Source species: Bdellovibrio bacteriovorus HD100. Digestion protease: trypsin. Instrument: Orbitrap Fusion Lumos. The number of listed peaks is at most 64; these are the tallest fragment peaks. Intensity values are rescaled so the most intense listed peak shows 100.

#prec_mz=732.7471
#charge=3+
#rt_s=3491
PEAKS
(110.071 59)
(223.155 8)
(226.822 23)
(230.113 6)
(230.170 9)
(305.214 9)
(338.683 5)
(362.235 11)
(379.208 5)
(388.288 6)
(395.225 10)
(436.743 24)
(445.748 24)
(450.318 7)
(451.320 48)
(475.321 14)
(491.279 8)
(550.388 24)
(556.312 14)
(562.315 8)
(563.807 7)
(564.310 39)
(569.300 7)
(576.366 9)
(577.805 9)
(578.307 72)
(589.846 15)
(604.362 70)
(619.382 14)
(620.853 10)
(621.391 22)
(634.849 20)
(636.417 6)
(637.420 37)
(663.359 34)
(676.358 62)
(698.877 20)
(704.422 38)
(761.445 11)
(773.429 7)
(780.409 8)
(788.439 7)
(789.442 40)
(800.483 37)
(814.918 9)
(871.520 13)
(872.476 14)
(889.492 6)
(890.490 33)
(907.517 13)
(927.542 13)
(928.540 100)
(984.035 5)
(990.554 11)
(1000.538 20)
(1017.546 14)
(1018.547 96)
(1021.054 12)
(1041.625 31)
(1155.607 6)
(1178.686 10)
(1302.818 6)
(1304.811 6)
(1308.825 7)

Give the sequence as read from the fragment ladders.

With m/z 732.7471 and charge 3+, the precursor has a neutral mass of 2195.219 Da.

Reading from the C-terminal end, the y series starts at water plus a proton (19.018):
y1 451.320: +432.302 = K(+304.21)
y2 550.388: +99.068 = V
y3 637.420: +87.032 = S
y4 800.483: +163.063 = Y
y5 871.520: +71.037 = A
y6 928.540: +57.020 = G
y7 1041.625: +113.085 = L/I
y8 1178.686: +137.061 = H
Delta mass, final y ion to intact peptide (MH+): 1017.54 = an unresolved gap

b ladder as read from the N-terminus, with a proton (1.007) as the base:
b1 362.235: +361.228 = G with the terminal +304.21
b2 491.279: +129.044 = E
b3 562.315: +71.036 = A
b ion 676.358: +114.043 = a gap consistent with N, or G + G
b ion 789.442: +113.084 = L/I
b ion 890.490: +101.048 = T
b ion 1018.547: +128.057 = Q
b ion 1155.607: +137.060 = H

Partial sequence: [TMTpro]-GEA<114.043>LTQHLGAYSVK[TMTpro]. Read L as L or I.

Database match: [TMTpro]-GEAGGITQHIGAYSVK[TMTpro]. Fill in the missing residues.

Gap 114.043 -> GG (114.043)
The whole peptide comes to 2195.220 Da, against 2195.219 measured.

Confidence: very strong
Labelled peaks:
928.540 y6
1018.547 b8
578.307 b9 2+
676.358 b5
110.071 immonium H
451.320 y1
789.442 b6
637.420 y3
800.483 y4
663.359 b11 2+
890.490 b7
1041.625 y7
550.388 y2
634.849 b10 2+
698.877 b12 2+
1000.538 b8-H2O
589.846 y8 2+
872.476 b7-H2O
871.520 y5
990.554 a8
362.235 b1
761.445 a6
1178.686 y8
814.918 b14-H2O 2+
305.214 intact tag
780.409 b13 2+
491.279 b2
562.315 b3
569.300 b9-H2O 2+
230.113 internal TQ
1155.607 b9
379.208 internal QHI